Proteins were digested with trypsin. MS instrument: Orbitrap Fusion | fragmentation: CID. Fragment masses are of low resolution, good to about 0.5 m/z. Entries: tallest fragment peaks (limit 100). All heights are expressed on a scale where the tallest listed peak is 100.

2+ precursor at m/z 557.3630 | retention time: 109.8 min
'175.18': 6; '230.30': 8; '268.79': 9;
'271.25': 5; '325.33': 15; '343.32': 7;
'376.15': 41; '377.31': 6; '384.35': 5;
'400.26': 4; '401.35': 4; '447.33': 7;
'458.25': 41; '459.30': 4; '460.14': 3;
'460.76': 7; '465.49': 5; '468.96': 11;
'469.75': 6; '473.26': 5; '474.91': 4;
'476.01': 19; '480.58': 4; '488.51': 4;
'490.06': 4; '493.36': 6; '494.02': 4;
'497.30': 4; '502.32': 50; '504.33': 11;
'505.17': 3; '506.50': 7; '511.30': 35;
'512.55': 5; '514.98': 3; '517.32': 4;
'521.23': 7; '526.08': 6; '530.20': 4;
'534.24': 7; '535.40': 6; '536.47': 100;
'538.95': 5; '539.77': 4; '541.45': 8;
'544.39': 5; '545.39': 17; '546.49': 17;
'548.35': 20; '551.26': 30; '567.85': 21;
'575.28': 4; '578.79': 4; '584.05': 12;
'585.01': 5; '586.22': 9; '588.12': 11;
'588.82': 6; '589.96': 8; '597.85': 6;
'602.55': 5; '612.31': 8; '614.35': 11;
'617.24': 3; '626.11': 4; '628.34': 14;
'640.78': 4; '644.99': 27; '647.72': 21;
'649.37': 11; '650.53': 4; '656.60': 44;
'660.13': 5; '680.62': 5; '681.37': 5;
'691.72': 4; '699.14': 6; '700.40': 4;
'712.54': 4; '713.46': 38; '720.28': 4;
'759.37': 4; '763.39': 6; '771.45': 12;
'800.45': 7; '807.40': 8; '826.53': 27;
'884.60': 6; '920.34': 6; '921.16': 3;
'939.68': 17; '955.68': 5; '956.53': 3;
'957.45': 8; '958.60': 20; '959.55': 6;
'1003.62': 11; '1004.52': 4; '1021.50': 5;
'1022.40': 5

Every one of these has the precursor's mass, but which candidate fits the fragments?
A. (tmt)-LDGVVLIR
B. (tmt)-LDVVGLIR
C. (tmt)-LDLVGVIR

(tmt)-LDGVVLIR, choice A. Matching the b and y ions to the spectrum gives 11 for A, 9 for B and 7 for C.

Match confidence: very strong
Identified fragments: 656.60 y6, 458.25 b2, 713.46 b5, 826.53 b6, 548.35 precursor-18^2, 939.68 b7, 771.45 y7, 614.35 b4, 343.32 b1, 175.18 y1, 459.30 b2+i, 497.30 b3-18, 401.35 y3